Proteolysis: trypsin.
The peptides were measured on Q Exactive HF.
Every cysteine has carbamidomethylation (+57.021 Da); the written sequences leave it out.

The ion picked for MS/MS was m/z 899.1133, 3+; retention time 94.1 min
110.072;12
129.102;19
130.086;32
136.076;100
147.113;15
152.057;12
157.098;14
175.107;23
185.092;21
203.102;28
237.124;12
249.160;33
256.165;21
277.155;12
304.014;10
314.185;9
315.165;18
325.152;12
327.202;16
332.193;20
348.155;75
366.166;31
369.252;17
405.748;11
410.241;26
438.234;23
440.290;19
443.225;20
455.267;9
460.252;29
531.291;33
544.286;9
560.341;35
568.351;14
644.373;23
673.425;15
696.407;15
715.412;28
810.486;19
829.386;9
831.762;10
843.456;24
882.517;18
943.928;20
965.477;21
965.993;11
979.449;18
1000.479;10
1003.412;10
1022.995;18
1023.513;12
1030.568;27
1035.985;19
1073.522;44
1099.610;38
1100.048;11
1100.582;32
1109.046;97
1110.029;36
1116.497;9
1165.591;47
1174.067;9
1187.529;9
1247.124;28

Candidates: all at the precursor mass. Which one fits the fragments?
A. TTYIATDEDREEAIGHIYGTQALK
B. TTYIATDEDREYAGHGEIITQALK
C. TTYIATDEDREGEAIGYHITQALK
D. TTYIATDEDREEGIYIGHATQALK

Answer: C (TTYIATDEDREGEAIGYHITQALK).

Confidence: 99%
Ion assignments:
  136.076 imm. Y
  1109.046 y20 2+
  348.155 b3-H2O
  1165.591 y21 2+
  1073.522 y19 2+
  1110.029 b20-H2O 2+
  560.341 y5
  249.160 int. YI-CO
  130.086 y1-NH3
  366.166 b3
  203.102 b2
  1247.124 y22 2+
  1030.568 y9
  843.456 y15 2+
  175.107 a2
  965.477 y17 2+
  185.092 b2-H2O
  129.102 y1-H2O
  810.486 y7
  1022.995 y18 2+
  673.425 y6
  147.113 y1
  277.155 int. YI
  110.072 imm. H
  405.748 y7 2+
  1100.048 y20-H2O 2+